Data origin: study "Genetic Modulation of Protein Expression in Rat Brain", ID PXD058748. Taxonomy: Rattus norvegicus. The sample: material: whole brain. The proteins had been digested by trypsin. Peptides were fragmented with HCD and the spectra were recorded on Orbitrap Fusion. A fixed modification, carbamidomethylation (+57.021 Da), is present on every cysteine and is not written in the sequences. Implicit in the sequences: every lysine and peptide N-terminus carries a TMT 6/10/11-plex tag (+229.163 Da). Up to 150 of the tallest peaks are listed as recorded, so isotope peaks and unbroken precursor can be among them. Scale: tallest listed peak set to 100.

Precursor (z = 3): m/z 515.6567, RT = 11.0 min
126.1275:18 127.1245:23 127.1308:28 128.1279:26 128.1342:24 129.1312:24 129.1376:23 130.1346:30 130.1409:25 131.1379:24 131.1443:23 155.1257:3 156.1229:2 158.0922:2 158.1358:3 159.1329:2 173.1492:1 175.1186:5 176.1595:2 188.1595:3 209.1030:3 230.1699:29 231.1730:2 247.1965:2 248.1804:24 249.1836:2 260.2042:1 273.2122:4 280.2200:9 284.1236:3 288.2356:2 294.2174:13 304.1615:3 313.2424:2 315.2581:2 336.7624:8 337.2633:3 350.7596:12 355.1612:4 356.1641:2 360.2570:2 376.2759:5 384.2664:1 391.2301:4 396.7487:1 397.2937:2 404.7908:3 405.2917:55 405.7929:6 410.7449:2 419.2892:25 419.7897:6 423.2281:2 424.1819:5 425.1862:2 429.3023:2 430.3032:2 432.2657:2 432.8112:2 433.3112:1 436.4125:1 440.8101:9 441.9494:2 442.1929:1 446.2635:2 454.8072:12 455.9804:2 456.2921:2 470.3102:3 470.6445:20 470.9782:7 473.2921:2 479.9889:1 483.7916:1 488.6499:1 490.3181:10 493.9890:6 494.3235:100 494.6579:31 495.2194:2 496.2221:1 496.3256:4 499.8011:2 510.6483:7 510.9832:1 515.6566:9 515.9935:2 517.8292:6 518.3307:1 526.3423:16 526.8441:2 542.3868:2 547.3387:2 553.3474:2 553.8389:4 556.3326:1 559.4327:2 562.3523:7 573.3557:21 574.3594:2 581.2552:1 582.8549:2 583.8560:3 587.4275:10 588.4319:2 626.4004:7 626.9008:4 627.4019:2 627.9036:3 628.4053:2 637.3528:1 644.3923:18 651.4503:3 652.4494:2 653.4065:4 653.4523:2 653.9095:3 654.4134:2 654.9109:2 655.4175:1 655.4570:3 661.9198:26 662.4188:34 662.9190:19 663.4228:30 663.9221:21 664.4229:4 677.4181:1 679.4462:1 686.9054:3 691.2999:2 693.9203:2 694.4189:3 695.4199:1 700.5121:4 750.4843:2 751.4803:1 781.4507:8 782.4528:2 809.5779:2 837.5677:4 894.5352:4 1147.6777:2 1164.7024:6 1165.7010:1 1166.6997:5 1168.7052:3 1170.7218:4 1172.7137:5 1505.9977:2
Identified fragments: 376.2759 = y1 +K | 490.3181 = y2 +N | 637.3528 = y3 +M[+15.9949] | 423.2281 = y5++ +HA | 587.4275 = b1 +K | 294.2174 = b1++ | 700.5121 = b2 +L | 350.7596 = b2++ | 837.5677 = b3 +H | 419.2892 = b3++ | 454.8072 = b4++ +A | 473.2921 = y2-NH3 | 573.3557 = y3-CH4SO | 644.3923 = y4-CH4SO | 781.4507 = y5-CH4SO | 391.2301 = y5-CH4SO++ | 894.5352 = y6-CH4SO | 559.4327 = a1 | 809.5779 = a3 | 494.3235 = p-CH4SO+++ | 515.6566 = p+++ | 230.1699 = tag ion | 126.1275 = reporter | 127.1245 = reporter | 127.1308 = reporter | 128.1279 = reporter | 128.1342 = reporter | 129.1312 = reporter | 129.1376 = reporter | 130.1346 = reporter | 130.1409 = reporter | 131.1379 = reporter | 131.1443 = reporter | 231.1730 = tag ion iso1 | 419.7897 = b3++ iso1 | 494.6579 = p-CH4SO+++ iso1 | 515.9935 = p+++ iso1 | 574.3594 = y3-CH4SO iso1 | 588.4319 = b1 iso1 | 782.4528 = y5-CH4SO iso1
Proposed peptide: KLHAM[+15.9949]NK [highly likely]
Mods: oxidation on M5
Error: +0.4 ppm
Matched intensity: 54%
Backbone bonds with an ion: 6 of 6